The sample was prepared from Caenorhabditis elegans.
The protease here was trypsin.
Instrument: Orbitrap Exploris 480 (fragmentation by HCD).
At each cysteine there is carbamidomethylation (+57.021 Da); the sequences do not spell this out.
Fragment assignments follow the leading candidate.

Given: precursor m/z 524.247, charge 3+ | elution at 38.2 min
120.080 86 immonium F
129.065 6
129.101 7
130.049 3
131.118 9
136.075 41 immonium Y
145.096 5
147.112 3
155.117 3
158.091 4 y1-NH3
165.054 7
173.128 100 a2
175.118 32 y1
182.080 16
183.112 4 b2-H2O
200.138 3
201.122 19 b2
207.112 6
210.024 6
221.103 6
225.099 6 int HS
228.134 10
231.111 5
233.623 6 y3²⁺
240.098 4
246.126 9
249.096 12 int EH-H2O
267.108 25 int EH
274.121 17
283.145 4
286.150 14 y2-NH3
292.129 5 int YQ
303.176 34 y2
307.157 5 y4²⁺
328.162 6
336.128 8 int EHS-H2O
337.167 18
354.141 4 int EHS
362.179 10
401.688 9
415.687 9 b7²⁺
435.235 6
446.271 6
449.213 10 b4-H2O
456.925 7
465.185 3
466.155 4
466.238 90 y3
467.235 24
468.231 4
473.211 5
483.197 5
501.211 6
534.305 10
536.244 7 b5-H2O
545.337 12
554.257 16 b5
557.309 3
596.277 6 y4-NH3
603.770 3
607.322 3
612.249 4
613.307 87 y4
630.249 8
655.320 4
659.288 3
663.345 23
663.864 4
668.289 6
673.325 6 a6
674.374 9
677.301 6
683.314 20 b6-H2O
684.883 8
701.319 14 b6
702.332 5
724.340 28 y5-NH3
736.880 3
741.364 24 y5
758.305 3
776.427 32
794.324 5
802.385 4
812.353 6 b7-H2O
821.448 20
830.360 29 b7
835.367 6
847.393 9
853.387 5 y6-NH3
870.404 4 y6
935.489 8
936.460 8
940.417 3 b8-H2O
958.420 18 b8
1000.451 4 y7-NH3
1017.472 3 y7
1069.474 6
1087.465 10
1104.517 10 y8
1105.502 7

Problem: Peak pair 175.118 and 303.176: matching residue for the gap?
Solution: A gap of 128.058 fits glutamine (Q), residue mass 128.059.

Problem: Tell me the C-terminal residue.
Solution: R, arginine.

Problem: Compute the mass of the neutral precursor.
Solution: The calculation (m/z − 1.00728) × 3 returns 1569.719 Da.

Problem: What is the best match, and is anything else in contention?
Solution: SLEHSFEQFYQR - 0.99

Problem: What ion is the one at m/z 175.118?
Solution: m/z 175.118 is labelled y1, which refers to the last residue (R), charge 1+.

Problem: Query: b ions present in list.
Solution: b2, b5, b6, b7 and b8.

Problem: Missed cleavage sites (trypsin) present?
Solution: It has none.